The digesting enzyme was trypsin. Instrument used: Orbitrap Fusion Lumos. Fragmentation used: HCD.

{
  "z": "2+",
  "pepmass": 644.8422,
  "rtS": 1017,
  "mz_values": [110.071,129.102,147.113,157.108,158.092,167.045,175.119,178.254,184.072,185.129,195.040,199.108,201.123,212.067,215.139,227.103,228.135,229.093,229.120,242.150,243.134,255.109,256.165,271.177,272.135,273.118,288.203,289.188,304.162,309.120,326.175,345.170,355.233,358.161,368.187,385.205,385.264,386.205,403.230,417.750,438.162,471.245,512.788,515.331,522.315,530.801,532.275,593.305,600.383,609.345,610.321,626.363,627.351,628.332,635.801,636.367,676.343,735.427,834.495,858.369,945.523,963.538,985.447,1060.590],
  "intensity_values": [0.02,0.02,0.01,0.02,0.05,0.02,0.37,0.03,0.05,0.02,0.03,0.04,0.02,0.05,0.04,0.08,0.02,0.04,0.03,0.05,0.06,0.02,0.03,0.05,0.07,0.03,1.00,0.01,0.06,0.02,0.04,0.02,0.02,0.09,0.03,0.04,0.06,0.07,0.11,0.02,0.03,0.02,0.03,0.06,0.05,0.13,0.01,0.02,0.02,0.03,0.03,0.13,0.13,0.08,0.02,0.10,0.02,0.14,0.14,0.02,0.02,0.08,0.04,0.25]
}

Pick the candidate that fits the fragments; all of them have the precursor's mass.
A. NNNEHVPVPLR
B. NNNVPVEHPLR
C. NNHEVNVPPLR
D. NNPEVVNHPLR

Option: D; peptide: NNPEVVNHPLR.

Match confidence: 0.99
What each peak is: 110.071 = immonium H | 157.108 = y1-H2O | 158.092 = y1-NH3 | 175.119 = y1 | 199.108 = PE-CO internal | 201.123 = EV-CO internal | 212.067 = b2-NH3 | 227.103 = PE internal | 229.093 = b2 | 229.120 = EV internal | 271.177 = y2-NH3 | 288.203 = y2 | 309.120 = b3-NH3 | 417.750 = y7^2+ | 438.162 = b4-NH3 | 522.315 = y4 | 530.801 = y9^2+ | 676.343 = PEVVNH internal | 735.427 = y6 | 834.495 = y7 | 945.523 = y8-H2O | 963.538 = y8 | 1060.590 = y9